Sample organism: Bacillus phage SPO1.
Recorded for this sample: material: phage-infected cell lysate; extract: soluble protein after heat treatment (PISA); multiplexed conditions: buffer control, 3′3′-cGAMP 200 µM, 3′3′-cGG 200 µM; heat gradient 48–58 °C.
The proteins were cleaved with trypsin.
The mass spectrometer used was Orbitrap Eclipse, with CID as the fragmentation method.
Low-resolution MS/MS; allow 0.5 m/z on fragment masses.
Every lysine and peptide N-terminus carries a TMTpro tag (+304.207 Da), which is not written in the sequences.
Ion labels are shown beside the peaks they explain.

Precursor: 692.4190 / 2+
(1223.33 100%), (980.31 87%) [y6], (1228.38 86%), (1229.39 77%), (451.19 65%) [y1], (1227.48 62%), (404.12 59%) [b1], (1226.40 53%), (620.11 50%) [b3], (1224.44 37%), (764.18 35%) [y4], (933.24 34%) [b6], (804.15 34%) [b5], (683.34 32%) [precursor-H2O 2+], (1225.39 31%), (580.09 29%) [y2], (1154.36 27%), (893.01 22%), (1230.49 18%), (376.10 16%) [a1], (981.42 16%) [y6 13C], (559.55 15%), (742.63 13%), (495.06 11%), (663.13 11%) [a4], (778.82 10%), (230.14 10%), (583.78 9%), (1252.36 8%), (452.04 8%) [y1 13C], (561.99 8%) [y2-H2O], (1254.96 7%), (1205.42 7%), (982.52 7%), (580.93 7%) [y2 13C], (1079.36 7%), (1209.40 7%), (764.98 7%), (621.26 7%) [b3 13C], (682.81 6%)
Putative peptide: VSEALEK - likely